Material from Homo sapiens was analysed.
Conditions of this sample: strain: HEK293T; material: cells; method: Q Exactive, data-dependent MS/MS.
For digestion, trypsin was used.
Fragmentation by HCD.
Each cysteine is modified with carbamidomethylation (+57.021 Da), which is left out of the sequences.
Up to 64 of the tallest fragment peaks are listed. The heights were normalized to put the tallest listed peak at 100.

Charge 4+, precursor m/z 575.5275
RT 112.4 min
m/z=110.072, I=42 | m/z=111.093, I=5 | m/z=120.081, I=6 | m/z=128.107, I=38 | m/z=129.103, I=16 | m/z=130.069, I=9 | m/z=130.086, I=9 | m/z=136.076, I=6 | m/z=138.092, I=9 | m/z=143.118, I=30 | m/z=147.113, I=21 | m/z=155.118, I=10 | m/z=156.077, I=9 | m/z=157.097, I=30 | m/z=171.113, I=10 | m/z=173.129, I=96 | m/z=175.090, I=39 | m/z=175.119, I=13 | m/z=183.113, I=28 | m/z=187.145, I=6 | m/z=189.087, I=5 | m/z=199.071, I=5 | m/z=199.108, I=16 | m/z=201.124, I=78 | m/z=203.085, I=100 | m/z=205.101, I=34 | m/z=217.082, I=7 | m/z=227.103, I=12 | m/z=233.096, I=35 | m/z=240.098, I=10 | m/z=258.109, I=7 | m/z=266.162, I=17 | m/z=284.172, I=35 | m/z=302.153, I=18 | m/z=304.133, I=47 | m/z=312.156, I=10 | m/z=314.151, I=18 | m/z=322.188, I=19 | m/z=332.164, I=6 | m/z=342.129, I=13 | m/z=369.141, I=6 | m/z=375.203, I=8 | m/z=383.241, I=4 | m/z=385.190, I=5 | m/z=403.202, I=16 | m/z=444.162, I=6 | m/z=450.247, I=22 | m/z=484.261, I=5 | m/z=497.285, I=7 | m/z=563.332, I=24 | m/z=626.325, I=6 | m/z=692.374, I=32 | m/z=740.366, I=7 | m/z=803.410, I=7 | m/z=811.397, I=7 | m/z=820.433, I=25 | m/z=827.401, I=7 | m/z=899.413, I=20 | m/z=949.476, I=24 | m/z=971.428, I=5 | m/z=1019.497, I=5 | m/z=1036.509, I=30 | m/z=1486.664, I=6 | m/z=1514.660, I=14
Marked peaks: 173.129: a2 | 201.124: b2 | 304.133: internal TMA | 110.072: immonium H | 284.172: y2 | 183.113: b2-H2O | 147.113: y1 | 899.413: y15++ | 302.153: internal MAV | 314.151: b3-H2O | 266.162: y2-H2O | 403.202: b4 | 129.103: y1-H2O | 342.129: internal PED | 130.086: y1-NH3 | 740.366: y6 | 827.401: y7 | 497.285: y4 | 332.164: b3 | 626.325: y5 | 385.190: b4-H2O | 484.261: b5-H2O | 383.241: y3
Top hit: VTMAVPEDLREACSNENVHK (prob. 99%)
Molecular formula: C94H155N29O34S2
Monoisotopic mass: 2298.0733 Da
Protein match: RNA-binding protein FXR2 (FXR2, P51116)
Location: 139-158
Taxon: Homo sapiens
Measured neutral mass: 2298.081 Da